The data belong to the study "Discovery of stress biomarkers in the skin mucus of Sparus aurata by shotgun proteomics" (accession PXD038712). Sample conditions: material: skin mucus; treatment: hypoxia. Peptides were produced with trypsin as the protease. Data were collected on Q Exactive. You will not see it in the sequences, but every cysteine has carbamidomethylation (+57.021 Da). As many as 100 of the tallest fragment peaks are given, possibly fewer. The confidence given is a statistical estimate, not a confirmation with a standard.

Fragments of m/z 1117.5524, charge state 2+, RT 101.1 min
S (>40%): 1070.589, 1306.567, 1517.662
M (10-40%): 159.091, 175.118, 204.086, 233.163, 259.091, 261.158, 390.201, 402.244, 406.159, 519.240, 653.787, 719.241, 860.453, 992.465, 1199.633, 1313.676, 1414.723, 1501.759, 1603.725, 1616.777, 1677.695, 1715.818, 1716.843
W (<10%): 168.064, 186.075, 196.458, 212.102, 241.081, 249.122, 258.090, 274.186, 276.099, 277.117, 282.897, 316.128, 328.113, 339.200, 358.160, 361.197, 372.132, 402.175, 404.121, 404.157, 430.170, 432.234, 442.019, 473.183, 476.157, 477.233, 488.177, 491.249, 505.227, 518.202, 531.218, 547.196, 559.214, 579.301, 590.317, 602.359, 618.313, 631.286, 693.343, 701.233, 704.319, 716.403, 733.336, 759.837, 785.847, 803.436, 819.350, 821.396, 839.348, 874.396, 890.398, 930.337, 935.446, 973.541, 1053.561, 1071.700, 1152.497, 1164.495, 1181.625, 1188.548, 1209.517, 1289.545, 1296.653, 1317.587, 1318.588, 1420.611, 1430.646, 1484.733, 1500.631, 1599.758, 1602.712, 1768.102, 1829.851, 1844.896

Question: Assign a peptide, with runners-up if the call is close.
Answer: IFEEVDSTNEPLGSNSIQVR
Chance of being right: 0.99

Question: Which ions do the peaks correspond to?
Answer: y1 175.12; a2 233.16; internal EE-H2O 241.08; internal FE-CO 249.12; internal EE 259.09; b2 261.16; y2 274.19; internal FE 277.12; internal EEV 358.16; b3 390.20; y3 402.24; internal FEE 406.16; internal EEVD 473.18; a4 491.25; internal FEEV 505.23; b4 519.24; a5 590.32; y5 602.36; b5 618.31; y6 716.40; b6 733.34; y7 803.44; y8 860.45; y9 973.54; y10-NH3 1053.56; y10 1070.59; b10 1164.50; y11-H2O 1181.63; y11 1199.63; y12-NH3 1296.65; y12 1313.68; y13 1414.72; y14-NH3 1484.73; y14 1501.76; y15-NH3 1599.76; y15 1616.78; y17 1844.90
Likely interfering peptide: AGDWECPNPGCGNQNFAWR/2 at m/z 1118.46, with y2 361.20; b4 430.17; y3 432.23; b5 559.21; y4 579.30; y5 693.34; b6 719.24; y6 821.40; b8 930.34; y7 935.45; y8 992.47; y9 1152.50; y10 1209.52; y11 1306.57; y12 1420.61; y13 1517.66; y14 1677.70